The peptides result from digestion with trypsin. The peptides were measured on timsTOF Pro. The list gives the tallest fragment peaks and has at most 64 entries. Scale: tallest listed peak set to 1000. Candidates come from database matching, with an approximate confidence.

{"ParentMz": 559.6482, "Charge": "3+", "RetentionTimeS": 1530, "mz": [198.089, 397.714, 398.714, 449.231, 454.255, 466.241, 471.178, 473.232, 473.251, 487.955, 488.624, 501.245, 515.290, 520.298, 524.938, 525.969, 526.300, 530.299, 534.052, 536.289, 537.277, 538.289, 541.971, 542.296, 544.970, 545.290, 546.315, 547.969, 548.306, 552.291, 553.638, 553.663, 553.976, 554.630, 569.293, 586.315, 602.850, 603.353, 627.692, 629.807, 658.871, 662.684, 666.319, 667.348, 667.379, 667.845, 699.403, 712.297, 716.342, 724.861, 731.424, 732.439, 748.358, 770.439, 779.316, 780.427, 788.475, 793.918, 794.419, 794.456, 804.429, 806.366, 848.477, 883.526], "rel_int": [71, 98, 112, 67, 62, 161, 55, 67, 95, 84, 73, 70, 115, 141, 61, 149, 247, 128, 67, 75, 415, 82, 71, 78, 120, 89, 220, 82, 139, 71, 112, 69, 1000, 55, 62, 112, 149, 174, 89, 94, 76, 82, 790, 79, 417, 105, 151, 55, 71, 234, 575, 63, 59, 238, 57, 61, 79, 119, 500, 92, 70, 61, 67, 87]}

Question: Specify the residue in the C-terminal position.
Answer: That is arginine (R).

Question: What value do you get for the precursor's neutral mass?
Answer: 1675.923 Da, obtained as 3 × (m/z − 1.00728).

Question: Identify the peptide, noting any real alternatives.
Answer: TNKEIIAIKEAYQR [99%]

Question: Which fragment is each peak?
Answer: 466.241 -> y3, 537.277 -> y4, 666.319 -> y5, 794.419 -> y6, 397.714 -> y6(2+), 454.255 -> y7(2+), 546.315 -> y9(2+), 602.850 -> y10(2+), 667.379 -> y11(2+), 731.424 -> y12(2+), 487.955 -> y12(3+), 525.969 -> y13(3+), 473.232 -> b4, 586.315 -> b5, 699.403 -> b6, 770.439 -> b7, 883.526 -> b8, 658.871 -> y11-17(2+), 198.089 -> b2-18, 569.293 -> b5-17, 553.638 -> precursor-18(3+), 553.976 -> precursor-17(3+), 526.300 -> y13(3+) 13C, 603.353 -> y10(2+) 13C